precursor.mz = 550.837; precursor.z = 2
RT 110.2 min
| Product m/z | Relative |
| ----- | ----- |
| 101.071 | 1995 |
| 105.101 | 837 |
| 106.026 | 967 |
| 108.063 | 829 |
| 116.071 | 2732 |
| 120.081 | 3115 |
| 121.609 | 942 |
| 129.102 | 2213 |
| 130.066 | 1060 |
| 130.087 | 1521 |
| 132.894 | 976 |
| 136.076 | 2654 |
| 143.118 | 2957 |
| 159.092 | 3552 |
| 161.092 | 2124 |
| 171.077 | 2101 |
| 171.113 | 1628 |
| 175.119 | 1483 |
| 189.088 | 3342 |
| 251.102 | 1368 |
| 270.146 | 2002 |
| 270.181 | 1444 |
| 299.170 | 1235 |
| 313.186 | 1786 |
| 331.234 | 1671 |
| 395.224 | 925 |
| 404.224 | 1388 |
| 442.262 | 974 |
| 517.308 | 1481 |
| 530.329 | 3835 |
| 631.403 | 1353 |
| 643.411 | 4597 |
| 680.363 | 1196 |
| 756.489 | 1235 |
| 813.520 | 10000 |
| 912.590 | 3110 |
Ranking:
* STVGLLAQLAK: 0.99
Calculated monoisotopic mass: 1099.6601 Da
Bond coverage: 6 of 10
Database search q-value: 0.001
Source protein: Mitochondrial phosphate carrier protein (MIR1, P23641)
Residues: 252-262
Precursor neutral mass: 1099.659 Da
Peptide ends: one end was not made by the enzyme
Order taken from the database: S1-T2, A7-Q8, L9-K11
Peak labels:
331.234 y3
530.329 y5
643.411 y6
756.489 y7
813.520 y8
912.590 y9
189.088 b2
129.102 y1-H2O
130.087 y1-NH3
442.262 y4-NH3
171.077 b2-H2O
270.146 b3-H2O
161.092 a2
143.118 int(GL-CO)
171.113 int(GL)
270.181 int(VGL)
313.186 int(LAQ)
101.071 imm(Q)

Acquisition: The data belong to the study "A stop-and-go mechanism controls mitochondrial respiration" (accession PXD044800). The sample derives from Saccharomyces cerevisiae. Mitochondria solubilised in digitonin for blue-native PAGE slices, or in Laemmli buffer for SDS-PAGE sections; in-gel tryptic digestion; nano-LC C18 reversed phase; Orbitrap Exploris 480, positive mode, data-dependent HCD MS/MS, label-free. The sample: material: mitochondria. enzyme=trypsin. The instrument used was Orbitrap Exploris 480.